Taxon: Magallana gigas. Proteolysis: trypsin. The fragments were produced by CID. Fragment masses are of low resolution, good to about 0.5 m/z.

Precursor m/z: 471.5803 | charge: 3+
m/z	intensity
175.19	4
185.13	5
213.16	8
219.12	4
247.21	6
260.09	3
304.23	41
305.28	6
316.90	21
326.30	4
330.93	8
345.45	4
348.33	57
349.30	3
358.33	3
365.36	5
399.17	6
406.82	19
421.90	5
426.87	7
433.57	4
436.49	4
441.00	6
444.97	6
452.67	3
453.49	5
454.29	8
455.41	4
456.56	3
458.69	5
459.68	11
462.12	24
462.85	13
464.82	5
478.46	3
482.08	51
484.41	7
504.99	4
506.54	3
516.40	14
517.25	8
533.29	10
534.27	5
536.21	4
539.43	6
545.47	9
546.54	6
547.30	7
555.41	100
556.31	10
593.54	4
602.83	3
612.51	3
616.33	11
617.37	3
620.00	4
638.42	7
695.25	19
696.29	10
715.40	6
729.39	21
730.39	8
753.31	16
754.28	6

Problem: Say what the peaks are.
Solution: 175.19 y1 +R, 304.23 y2 +E, 533.29 y4 +ND, 753.31 y6 +GY, 547.30 b5, 555.41 b10(2+), 534.27 y4 isotope, 754.28 y6 isotope

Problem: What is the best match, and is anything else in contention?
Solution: HAKPLLGYNDER (confidence 0.99)

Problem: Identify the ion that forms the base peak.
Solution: Assignment for m/z 555.41: b10(2+), i.e. the first 10 residues (HAKPLLGYND), charge 2+.

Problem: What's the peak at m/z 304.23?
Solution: m/z 304.23, ion y2, the last 2 residues (ER), charge 1+.